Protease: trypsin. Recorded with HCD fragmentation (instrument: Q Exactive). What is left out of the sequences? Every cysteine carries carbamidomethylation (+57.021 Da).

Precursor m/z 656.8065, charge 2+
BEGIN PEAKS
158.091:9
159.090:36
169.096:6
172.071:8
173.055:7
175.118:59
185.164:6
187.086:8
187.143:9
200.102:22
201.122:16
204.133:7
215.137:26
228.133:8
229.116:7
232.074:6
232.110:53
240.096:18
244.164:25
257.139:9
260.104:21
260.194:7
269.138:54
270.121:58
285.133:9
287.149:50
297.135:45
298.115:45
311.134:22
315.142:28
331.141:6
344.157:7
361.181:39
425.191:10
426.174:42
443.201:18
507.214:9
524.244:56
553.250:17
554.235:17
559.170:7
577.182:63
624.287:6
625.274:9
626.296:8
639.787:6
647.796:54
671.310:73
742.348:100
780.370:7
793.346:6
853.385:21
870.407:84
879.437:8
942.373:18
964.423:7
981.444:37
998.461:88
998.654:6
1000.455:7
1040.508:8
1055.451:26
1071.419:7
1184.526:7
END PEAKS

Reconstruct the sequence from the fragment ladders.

The 2+ precursor ion, m/z 656.8065, has neutral mass 1311.598 Da.

y fragments, read from the C-terminus, starting with one water and one proton (19.018):
y1 175.118: +156.100 = R
y? 361.181: +186.063 = possibly W, or A + D, or E + G (order not shown)
y? 524.244: +163.063 = Y
y? 671.310: +147.066 = F
y? 742.348: +71.038 = A
y? 870.407: +128.059 = Q
y? 998.461: +128.054 = Q
Last y ion to whole peptide (MH+): 314.14 = possibly Q + W (order not shown)

b series (read from the N-terminus; start 1.007, a proton):
b2 315.142: +314.135 = possibly Q + W (order not shown)
b3 443.201: +128.059 = Q

Reading, N- to C-terminus: [gap 314.135]QQAFY[gap 186.063]R (unresolved stretches are given as masses).

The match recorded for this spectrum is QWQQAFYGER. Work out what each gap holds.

The gap of 314.135 is QW, calculated 314.138.
The gap of 186.063 is GE, calculated 186.064.
The whole peptide comes to 1311.600 Da, against 1311.598 measured.

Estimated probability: 99%
Assigned peaks:
158.091	y1-NH3
159.090	Imm-W
175.118	y1
200.102	QA internal
287.149	a2
297.135	b2-H2O
298.115	b2-NH3
311.134	FY internal
315.142	b2
344.157	y3-NH3
361.181	y3
425.191	b3-H2O
426.174	b3-NH3
443.201	b3
507.214	y4-NH3
524.244	y4
553.250	b4-H2O
554.235	b4-NH3
624.287	b5-H2O
625.274	b5-NH3
647.796	parent-H2O(2+)
671.310	y5
742.348	y6
853.385	y7-NH3
870.407	y7
981.444	y8-NH3
998.461	y8